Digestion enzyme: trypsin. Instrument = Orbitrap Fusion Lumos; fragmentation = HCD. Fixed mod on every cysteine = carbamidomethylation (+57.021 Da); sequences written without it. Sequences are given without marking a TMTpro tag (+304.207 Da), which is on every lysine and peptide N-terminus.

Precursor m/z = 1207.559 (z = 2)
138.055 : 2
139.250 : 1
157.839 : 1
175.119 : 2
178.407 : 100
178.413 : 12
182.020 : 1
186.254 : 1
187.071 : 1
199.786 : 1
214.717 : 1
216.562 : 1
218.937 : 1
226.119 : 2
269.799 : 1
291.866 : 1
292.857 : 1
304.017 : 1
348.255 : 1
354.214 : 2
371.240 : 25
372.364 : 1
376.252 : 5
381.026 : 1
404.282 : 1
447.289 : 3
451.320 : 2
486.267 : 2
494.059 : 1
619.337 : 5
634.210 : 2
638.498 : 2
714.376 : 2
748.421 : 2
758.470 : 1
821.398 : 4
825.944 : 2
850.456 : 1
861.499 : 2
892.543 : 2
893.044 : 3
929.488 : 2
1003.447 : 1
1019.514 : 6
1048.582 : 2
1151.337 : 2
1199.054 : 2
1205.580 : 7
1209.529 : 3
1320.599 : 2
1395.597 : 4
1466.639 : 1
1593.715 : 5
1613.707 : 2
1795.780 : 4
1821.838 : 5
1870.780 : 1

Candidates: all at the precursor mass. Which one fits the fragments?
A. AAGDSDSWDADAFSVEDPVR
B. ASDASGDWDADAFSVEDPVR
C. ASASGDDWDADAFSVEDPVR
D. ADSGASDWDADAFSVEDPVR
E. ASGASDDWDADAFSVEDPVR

Candidate A, AAGDSDSWDADAFSVEDPVR. The b and y ion matches total 17 for A, 12 for B, 12 for C, 12 for D and 12 for E.

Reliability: 99%
Peaks accounted for: 175.119 [y1]; 371.240 [y3]; 486.267 [y4]; 714.376 [y6]; 1019.514 [y9]; 1205.580 [y11]; 1320.599 [y12]; 1593.715 [y14]; 1795.780 [y16]; 376.252 [b1]; 447.289 [b2]; 619.337 [b4]; 821.398 [b6]; 1209.529 [b9]; 1395.597 [b11]; 1466.639 [b12]; 1613.707 [b13]; 354.214 [y3-17]; 348.255 [a1]; 1199.054 [precursor-17^2+]